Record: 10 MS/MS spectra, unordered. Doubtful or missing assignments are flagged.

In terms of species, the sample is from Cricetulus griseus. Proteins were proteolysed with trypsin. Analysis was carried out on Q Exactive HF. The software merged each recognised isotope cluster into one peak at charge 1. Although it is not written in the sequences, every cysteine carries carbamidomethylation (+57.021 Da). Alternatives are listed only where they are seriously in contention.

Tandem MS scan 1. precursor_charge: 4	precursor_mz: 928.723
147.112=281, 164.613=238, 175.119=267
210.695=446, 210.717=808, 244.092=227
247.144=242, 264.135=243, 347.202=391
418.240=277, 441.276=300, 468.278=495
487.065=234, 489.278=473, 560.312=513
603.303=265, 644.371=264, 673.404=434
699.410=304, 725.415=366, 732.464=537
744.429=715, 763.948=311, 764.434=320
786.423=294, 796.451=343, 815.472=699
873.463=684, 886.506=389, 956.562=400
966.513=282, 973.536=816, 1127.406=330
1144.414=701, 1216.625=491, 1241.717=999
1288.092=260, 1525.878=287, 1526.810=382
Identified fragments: 147.11 -> y1; 732.46 -> y6; 956.56 -> y8; 1241.72 -> y11; 699.41 -> y13^2+; 1525.88 -> y15; 1144.41 -> b14; 1526.81 -> y31-NH3^2+; 1127.41 -> b14-NH3
Best match: MDGGAGGPGSGDNAPTTEALFVALGAGVTALSHPLLYVK - low

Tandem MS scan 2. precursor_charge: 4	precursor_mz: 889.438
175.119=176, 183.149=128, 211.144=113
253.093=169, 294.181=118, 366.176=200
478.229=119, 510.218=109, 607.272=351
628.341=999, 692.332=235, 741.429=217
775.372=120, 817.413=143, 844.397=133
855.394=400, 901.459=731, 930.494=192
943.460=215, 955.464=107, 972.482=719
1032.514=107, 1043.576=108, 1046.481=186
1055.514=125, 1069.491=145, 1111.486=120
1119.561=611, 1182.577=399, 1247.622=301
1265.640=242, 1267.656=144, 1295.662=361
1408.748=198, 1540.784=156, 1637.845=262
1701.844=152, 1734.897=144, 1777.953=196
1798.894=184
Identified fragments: 175.12 -> y1; 628.34 -> y5; 741.43 -> y6; 901.46 -> y7; 1119.56 -> y9; 1247.62 -> y10; 1701.84 -> y14; 1798.89 -> y15; 253.09 -> b2; 366.18 -> b3; 1069.49 -> b10; 1182.58 -> b11; 1295.66 -> b12; 1408.75 -> b13; 955.46 -> y8-NH3; 1540.78 -> y13-CH4SO; 1637.85 -> y14-CH4SO; 1734.90 -> y15-CH4SO; 183.15 -> int. LP-CO; 211.14 -> int. LP; 478.23 -> int. PPPGE; 510.22 -> int. PPGEE; 607.27 -> int. PPPGEE
Best match: DHLPPPGEEPLILMCGPPPM(ox)IQFACLPNLER - moderate; else DHLPPPGEEPLILM(ox)CGPPPMIQFACLPNLER - very low
These differ only in where the modification sits.

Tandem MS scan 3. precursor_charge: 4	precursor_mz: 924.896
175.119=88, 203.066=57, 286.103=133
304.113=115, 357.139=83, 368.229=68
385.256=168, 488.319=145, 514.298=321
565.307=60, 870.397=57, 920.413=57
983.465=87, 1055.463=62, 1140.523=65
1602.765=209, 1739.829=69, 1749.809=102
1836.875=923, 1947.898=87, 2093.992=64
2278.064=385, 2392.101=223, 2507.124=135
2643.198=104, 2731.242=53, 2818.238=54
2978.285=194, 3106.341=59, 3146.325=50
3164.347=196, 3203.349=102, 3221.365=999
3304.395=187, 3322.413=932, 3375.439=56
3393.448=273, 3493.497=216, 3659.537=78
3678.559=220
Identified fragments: 175.12 -> y1; 488.32 -> y4; 1602.77 -> y14; 1739.83 -> y15; 1836.88 -> y16; 983.47 -> y17^2+; 2093.99 -> y18; 2278.06 -> y20; 2392.10 -> y21; 2507.12 -> y22; 2731.24 -> y24; 2818.24 -> y25; 2978.29 -> y26; 3164.35 -> y28; 1055.46 -> y28^3+; 3221.37 -> y29; 3322.41 -> y30; 3393.45 -> y31; 203.07 -> b2; 304.11 -> b3; 1947.90 -> y17-H2O; 3146.33 -> y28-H2O; 3203.35 -> y29-H2O; 3304.40 -> y30-H2O; 3375.44 -> y31-H2O; 286.10 -> b3-H2O; 357.14 -> b4-H2O
Best match: SDTATGGECSSHDNPSQEPHGCSNQRPAEDLTVR - very high
Intensity explained: 79%

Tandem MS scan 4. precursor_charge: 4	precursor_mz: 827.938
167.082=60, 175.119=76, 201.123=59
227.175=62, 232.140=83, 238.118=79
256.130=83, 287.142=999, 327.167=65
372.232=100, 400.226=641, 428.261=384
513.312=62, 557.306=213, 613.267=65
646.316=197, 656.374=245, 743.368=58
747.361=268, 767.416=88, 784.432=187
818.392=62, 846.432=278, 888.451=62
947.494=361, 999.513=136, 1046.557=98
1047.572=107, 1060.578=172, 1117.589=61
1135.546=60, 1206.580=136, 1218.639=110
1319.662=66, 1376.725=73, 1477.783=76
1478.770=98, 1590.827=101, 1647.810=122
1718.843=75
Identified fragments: 175.12 -> y1; 232.14 -> y2; 428.26 -> y4; 557.31 -> y5; 656.37 -> y6; 784.43 -> y7; 947.49 -> y8; 1060.58 -> y9; 1218.64 -> y11; 1376.73 -> y13; 1477.78 -> y14; 1590.83 -> y15; 287.14 -> b2; 400.23 -> b3; 513.31 -> b4; 767.42 -> y7-NH3; 372.23 -> a3; 201.12 -> int. VT; 227.18 -> int. LL; 238.12 -> int. PSA-H2O; 256.13 -> int. PSA; 327.17 -> int. PSAA
Best match: (ac)-MLLLPSAAGGQGTAVTHALTSASALYQVEPVGR - high
Intensity explained: 68%

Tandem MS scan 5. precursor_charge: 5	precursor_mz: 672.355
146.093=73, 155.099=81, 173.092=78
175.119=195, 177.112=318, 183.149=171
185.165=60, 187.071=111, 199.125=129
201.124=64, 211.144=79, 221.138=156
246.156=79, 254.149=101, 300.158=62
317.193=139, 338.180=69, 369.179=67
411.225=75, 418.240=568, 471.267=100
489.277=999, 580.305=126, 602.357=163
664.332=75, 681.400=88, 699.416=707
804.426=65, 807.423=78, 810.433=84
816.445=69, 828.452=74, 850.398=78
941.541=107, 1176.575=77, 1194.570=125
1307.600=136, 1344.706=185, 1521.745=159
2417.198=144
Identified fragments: 175.12 -> y1; 246.16 -> y2; 317.19 -> y3; 418.24 -> y4; 489.28 -> y5; 602.36 -> y6; 699.42 -> y7; 828.45 -> y8; 941.54 -> y9; 471.27 -> y9^2+; 187.07 -> b2; 300.16 -> b3; 1194.57 -> b11; 2417.20 -> b22; 681.40 -> y7-H2O; 810.43 -> y8-H2O; 816.45 -> y15-NH3^2+; 369.18 -> b4-H2O; 1176.58 -> b11-H2O; 1307.60 -> b12-H2O; 1521.75 -> b14-H2O; 173.09 -> int. TA; 183.15 -> int. PL-CO; 201.12 -> int. IS; 211.14 -> int. PL; 338.18 -> int. ISH; 411.23 -> int. EPLA
Best match: EGISQEALHTQMLTAVQEISHLIEPLATAAR - high
Intensity explained: 76%

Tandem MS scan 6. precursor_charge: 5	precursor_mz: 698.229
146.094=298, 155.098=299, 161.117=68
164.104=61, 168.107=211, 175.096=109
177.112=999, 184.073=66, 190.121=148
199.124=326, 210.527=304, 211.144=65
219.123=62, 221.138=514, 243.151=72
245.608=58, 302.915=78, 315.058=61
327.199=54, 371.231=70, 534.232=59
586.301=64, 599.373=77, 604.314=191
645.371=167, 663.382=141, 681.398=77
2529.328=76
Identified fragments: nothing assigned
Best match: LVEVQVVLILAYCSIILLGVVGNSLVIHVIIK - low

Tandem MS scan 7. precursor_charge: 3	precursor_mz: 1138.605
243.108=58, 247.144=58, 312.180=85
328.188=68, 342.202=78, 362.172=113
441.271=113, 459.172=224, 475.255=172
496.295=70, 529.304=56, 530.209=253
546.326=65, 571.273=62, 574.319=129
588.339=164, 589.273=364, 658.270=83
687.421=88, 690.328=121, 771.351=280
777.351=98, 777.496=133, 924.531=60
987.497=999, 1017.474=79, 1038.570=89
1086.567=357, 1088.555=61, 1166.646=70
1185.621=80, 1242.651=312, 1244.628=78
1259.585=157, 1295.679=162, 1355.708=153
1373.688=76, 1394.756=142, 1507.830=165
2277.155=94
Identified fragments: 589.27 -> y5; 690.33 -> y6; 777.35 -> y7; 987.50 -> y9; 1086.57 -> y10; 1185.62 -> y11; 1242.65 -> y12; 1244.63 -> y22^2+; 247.14 -> b2; 574.32 -> b5; 687.42 -> b6; 571.27 -> y5-H2O; 1355.71 -> y25-NH3^2+; 546.33 -> a5; 243.11 -> int. NQ; 342.20 -> int. DLL; 362.17 -> int. FVD; 441.27 -> int. VDLL; 475.26 -> int. FVDL
Best match: VFVDLLPAAQCTQFINQLLGVVPLSTPTEDK - high
Intensity explained: 58%

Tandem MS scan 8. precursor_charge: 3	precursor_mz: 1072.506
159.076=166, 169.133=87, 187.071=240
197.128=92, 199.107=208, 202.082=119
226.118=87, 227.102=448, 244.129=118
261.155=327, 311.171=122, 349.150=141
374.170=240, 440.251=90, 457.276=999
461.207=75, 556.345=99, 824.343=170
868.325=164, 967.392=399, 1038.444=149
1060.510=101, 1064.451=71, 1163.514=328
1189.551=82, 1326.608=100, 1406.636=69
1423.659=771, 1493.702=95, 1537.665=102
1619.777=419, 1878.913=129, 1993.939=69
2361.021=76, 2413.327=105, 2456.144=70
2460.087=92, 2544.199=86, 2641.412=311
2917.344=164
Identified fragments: 261.16 -> y2; 457.28 -> y4; 556.35 -> y5; 1060.51 -> y9; 1189.55 -> y10; 1326.61 -> y11; 1423.66 -> y12; 1619.78 -> y14; 1878.91 -> y16; 1993.94 -> y17; 2456.14 -> y21; 187.07 -> b2; 244.13 -> y2-NH3; 440.25 -> y4-NH3; 1406.64 -> y12-NH3; 159.08 -> a2; 169.13 -> int. PV-CO; 197.13 -> int. PV; 199.11 -> int. PE-CO; 227.10 -> int. PE; 311.17 -> int. PVN; 374.17 -> int. PEF
Best match: DALPEFSTFDVDMKPVPHESCQEVPVNK - high
Intensity explained: 65%

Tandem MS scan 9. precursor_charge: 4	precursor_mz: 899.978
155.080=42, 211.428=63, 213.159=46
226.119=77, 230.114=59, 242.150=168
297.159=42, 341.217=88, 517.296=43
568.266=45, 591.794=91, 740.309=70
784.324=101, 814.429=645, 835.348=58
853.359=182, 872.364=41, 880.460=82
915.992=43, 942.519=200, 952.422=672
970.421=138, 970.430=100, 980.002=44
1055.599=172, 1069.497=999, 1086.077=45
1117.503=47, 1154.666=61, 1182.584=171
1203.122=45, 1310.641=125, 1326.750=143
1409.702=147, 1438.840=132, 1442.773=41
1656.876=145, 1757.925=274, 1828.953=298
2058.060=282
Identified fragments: nothing assigned
Best match: not identified

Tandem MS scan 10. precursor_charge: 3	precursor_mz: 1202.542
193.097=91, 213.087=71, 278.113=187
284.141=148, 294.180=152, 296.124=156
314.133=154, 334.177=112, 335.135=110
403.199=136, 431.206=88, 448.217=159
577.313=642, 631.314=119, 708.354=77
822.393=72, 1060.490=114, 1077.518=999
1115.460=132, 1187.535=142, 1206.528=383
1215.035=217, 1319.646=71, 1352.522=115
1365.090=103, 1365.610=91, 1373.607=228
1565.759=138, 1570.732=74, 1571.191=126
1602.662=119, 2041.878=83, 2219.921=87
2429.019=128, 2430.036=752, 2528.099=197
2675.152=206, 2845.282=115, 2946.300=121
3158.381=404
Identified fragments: nothing assigned
Best match: no confident match